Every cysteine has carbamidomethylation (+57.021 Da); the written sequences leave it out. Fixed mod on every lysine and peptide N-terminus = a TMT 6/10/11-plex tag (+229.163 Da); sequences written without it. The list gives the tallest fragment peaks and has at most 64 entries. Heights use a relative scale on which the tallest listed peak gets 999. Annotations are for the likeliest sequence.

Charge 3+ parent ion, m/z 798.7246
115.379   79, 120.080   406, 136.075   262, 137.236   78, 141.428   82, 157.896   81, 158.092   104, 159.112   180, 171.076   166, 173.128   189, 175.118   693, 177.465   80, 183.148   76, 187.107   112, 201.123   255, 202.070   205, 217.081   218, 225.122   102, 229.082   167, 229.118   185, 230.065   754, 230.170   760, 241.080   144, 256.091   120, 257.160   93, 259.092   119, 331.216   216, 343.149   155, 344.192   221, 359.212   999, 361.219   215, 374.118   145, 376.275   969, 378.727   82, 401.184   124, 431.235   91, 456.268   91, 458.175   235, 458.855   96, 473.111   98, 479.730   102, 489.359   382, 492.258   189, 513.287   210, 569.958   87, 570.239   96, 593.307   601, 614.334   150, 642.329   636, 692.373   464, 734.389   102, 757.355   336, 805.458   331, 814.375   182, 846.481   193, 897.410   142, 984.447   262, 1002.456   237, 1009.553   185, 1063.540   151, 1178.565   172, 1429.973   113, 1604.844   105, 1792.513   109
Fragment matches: 158.092 = y(1)-NH3, 159.112 = int. SV-CO, 173.128 = int. SL-CO, 175.118 = y(1), 187.107 = int. SV, 201.123 = int. SL, 217.081 = int. TD, 230.170 = tag ion, 241.080 = int. EE-H2O, 257.160 = y(2)-NH3, 259.092 = int. EE, 331.216 = a(1), 344.192 = y(3)-NH3, 359.212 = b(1), 361.219 = y(3), 374.118 = int. DEE, 456.268 = b(2), 492.258 = y(4), 513.287 = b(3), 593.307 = y(5), 614.334 = a(4), 642.329 = b(4), 692.373 = y(6), 757.355 = b(5), 805.458 = y(7), 814.375 = b(6), 897.410 = b(7)-H2O, 984.447 = b(8)-H2O, 1002.456 = b(8), 1063.540 = y(9), 1178.565 = y(10)
Likeliest peptide: EPGEN(deam)GTSLTDEELVTMSVR (confidence 99%)
Modifications: deamidation on N5
Elemental formula: C96[13C]4H165N24[15N]O40S
Monoisotopic mass: 2393.1471 Da
Backbone bonds with an ion: 15 of 19
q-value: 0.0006
Source protein: Transcription factor MafG (MAFG, O15525)
Protein positions: 16-35
Precursor neutral mass: 2393.152 Da

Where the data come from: In terms of species, the sample is from Homo sapiens. Peptides were generated by digestion with trypsin. Tandem mass spectra were obtained on Q Exactive.